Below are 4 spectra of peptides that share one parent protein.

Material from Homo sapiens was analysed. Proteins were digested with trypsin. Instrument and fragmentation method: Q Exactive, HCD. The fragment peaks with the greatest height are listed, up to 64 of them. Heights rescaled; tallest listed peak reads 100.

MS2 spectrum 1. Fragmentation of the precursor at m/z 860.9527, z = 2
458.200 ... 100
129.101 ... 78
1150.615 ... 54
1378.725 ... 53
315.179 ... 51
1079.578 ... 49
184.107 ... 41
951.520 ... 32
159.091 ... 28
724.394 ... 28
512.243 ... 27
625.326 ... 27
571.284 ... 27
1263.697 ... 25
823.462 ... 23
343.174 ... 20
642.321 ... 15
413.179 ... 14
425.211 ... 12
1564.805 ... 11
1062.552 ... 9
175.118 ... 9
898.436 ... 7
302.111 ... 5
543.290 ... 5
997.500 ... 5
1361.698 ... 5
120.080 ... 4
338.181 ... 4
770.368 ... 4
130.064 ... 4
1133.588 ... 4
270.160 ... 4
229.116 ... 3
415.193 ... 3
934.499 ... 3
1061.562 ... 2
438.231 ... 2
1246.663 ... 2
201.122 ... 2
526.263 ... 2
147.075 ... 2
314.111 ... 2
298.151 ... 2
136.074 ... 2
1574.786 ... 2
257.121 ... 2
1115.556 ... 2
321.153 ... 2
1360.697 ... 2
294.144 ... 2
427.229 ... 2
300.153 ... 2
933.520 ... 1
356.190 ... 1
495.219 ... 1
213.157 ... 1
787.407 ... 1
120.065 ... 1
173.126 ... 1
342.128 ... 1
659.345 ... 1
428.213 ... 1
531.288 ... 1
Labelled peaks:
b3: 458.200
a1: 129.101
y10: 1150.615
y12: 1378.725
a2: 315.179
y9: 1079.578
y8: 951.520
W immonium: 159.091
y6: 724.394
y4: 512.243
y5: 625.326
b4: 571.284
y11: 1263.697
y7: 823.462
b2: 343.174
b5: 642.321
y3: 425.211
y13: 1564.805
y9-NH3: 1062.552
y1: 175.118
b7: 898.436
internal WD: 302.111
a4: 543.290
b8: 997.500
y12-NH3: 1361.698
y2: 338.181
y10-NH3: 1133.588
internal DL: 229.116
internal WDL: 415.193
y8-NH3: 934.499
y9-H2O: 1061.562
y11-NH3: 1246.663
internal LS: 201.122
Y immonium: 136.074
internal QQ: 257.121
y2-NH3: 321.153
internal AQQV: 427.229
internal DLA: 300.153
internal QQV: 356.190
y4-NH3: 495.219
internal VL: 213.157
internal LS-CO: 173.126
internal DLAQ: 428.213
y9-H2O(2+): 531.288
Best hit: [Carbamidomethyl]-VWDLAQQVVLSSYR [85%]; another sequence or form [15%]

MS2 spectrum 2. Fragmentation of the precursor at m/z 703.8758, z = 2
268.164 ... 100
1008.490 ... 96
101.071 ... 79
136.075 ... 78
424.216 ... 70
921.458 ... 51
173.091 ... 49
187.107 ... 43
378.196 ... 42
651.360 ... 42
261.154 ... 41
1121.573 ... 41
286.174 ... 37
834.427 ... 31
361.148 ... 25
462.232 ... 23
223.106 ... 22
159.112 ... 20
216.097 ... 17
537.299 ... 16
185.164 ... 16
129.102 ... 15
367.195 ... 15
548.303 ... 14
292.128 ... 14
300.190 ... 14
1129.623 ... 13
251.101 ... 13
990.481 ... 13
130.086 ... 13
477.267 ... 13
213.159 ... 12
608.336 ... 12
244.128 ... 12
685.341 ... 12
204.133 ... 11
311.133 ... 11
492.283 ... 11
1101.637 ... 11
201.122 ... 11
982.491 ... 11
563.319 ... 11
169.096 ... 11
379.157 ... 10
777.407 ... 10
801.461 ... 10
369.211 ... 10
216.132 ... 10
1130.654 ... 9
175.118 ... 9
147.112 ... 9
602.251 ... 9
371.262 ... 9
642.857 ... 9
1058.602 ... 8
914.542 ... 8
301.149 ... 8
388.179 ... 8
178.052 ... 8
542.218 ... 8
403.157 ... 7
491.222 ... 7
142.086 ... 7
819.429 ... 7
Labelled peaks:
b3-H2O: 268.164
y11: 1008.490
Q immonium: 101.071
y10: 921.458
b2: 187.107
y4: 378.196
y12: 1121.573
b3: 286.174
y9: 834.427
a2: 159.112
y1-H2O: 129.102
y6: 548.303
internal SVL: 300.190
y11-H2O: 990.481
y1-NH3: 130.086
y5: 477.267
internal VSG: 244.128
b2-H2O: 169.096
y8: 777.407
y2-H2O: 216.132
y1: 147.112
internal TQA: 301.149
Best hit: VSVLSSGTQAVSGSK [99%]

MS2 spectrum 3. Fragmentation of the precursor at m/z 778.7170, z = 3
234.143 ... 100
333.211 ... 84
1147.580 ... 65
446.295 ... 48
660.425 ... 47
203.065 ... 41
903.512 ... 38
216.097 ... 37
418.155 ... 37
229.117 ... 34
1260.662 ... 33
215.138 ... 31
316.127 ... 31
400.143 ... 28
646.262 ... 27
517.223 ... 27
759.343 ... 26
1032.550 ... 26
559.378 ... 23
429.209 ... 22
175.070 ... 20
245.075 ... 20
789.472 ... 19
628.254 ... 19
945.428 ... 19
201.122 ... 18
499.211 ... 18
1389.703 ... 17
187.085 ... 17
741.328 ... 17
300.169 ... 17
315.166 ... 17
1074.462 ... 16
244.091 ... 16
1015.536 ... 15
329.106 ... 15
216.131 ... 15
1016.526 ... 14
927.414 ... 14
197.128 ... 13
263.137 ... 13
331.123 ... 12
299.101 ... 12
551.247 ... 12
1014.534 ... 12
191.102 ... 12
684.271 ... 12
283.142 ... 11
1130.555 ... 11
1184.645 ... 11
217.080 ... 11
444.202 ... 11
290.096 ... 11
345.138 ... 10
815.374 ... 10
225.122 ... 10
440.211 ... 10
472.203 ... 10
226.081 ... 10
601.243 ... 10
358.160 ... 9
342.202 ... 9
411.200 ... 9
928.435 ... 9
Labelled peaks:
y2: 234.143
y3: 333.211
y10: 1147.580
y4: 446.295
y6: 660.425
b2: 203.065
y8: 903.512
internal SGA: 216.097
b5: 418.155
internal VE: 229.117
y11: 1260.662
y4-NH3(2+): 215.138
internal WE: 316.127
b5-H2O: 400.143
b7: 646.262
b6: 517.223
b8: 759.343
y9: 1032.550
y5: 559.378
internal ELW: 429.209
a2: 175.070
internal DE: 245.075
y7: 789.472
b7-H2O: 628.254
b9: 945.428
internal VE-CO: 201.122
b6-H2O: 499.211
y12: 1389.703
internal LW: 300.169
internal SGAV: 315.166
b10: 1074.462
internal EN: 244.091
b4-H2O: 329.106
y2-H2O: 216.131
b9-H2O: 927.414
internal DSGA: 331.123
y9-H2O: 1014.534
y10-NH3: 1130.555
internal DE-CO: 217.080
b3: 290.096
internal NET: 345.138
internal LDEN: 472.203
internal EN-H2O: 226.081
internal ELD: 358.160
internal VEL: 342.202
internal ELW-H2O: 411.200
Best hit: SDSGAVELWELDENETLIVSK [99%]

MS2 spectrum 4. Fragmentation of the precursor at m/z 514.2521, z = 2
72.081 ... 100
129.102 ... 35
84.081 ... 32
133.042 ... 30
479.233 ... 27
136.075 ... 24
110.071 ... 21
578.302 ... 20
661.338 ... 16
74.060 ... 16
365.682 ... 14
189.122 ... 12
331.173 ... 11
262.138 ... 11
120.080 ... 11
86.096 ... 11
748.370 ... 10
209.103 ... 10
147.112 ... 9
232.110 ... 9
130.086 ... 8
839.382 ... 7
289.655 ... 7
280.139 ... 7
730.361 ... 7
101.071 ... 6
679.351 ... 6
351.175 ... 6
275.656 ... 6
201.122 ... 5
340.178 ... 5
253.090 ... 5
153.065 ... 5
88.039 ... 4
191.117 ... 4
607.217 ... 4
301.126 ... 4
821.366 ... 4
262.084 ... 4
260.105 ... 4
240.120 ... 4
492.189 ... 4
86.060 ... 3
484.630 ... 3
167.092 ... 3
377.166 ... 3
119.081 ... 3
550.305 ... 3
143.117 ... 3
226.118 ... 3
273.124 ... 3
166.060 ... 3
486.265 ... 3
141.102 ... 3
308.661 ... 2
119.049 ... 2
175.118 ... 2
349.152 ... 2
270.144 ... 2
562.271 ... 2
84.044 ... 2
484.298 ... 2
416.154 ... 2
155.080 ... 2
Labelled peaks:
V immonium: 72.081
C(cam) immonium: 133.042
b5: 479.233
H immonium: 110.071
b6: 578.302
b7-H2O: 661.338
T immonium: 74.060
y2: 189.122
b7-H2O(2+): 331.173
b2: 209.103
internal C[Carbamidomethyl]V-CO: 232.110
b8: 839.382
b6(2+): 289.655
b3: 280.139
Q immonium: 101.071
b7: 679.351
b4: 351.175
internal VT: 201.122
b7(2+): 340.178
b8-H2O: 821.366
internal TC[Carbamidomethyl]: 262.084
internal C[Carbamidomethyl]V: 260.105
b5(2+): 240.120
a6: 550.305
y3: 349.152
Q-NH3 immonium: 84.044
Best hit: AHAAQVTC[Carbamidomethyl]VA [99%]

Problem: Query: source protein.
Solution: Methylosome protein WDR77 (WDR77, Q9BQA1).

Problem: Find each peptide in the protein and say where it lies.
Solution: SDSGAVELWELDENETLIVSK (98-118), VSVLSSGTQAVSGSK (131-145), VWDLAQQVVLSSYR (151-164), AHAAQVTCVA (165-174).

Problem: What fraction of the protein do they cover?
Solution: Residues covered: 60; residues in the protein: 342; coverage: 18%.